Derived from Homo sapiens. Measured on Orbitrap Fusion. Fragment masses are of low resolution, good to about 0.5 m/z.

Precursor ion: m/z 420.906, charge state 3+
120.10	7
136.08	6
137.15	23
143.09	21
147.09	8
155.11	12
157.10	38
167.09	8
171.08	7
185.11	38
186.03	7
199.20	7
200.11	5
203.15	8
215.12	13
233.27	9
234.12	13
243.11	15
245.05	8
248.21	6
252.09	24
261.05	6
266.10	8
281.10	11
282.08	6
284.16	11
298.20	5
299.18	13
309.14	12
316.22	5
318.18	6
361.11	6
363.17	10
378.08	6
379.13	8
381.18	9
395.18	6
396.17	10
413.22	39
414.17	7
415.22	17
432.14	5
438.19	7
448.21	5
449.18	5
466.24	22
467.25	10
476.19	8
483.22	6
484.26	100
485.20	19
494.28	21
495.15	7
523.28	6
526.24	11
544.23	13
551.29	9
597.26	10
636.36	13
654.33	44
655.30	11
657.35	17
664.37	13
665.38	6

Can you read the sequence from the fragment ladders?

The neutral mass of the precursor (m/z 420.906, 3+) is 1259.696 Da.

The y series is read from the C-terminus and starts from water plus a proton (19.018):
y(n) 185.11: +166.09 = an open gap
y(n) 299.18: +114.07 = N
y(n) 413.22: +114.04 = N
y(n) 484.26: +71.04 = A
y(n) 597.26: +113.00 = L/I
y(n) 654.33: +57.07 = G
Subtracting the last y ion from MH+: 606.37 = an open gap

In the b series, reading runs from the N-terminus and begins at a proton (1.007):
b2 252.09: +251.08 = possibly H + N (order not shown)
b3 381.18: +129.09 = E
b4 494.28: +113.10 = L/I
b6 664.37: +170.09 = possibly A + V, or G + L/I (order not shown)

Joining the ladders at b 494.28 and y 654.33: 113.10 = L/I

That gives [251.08 Da]ELLGLANN[166.09 Da]; these steps do not settle the rest. L stands for leucine or isoleucine, which have the same mass.

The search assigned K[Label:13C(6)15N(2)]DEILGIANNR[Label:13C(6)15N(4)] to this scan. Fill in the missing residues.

K[Label:13C(6)15N(2)]D accounts for the 251.08 gap (calc. 251.136).
R[Label:13C(6)15N(4)] accounts for the 166.09 gap (calc. 166.109).
Calculated mass 1259.695 Da; observed 1259.696 Da.

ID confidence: confident
Peak identities:
167.09 y1-H2O
185.11 y1
234.12 b2-H2O
252.09 b2
299.18 y2
363.17 b3-H2O
381.18 b3
395.18 y3-H2O
396.17 y3-NH3
413.22 y3
414.17 y3 13C
415.22 precursor-H2O^3
466.24 y4-H2O or a4
484.26 y4
485.20 y4 13C
494.28 b4
495.15 b4 13C
597.26 y5
654.33 y6
655.30 y6 13C
664.37 b6
665.38 b6 13C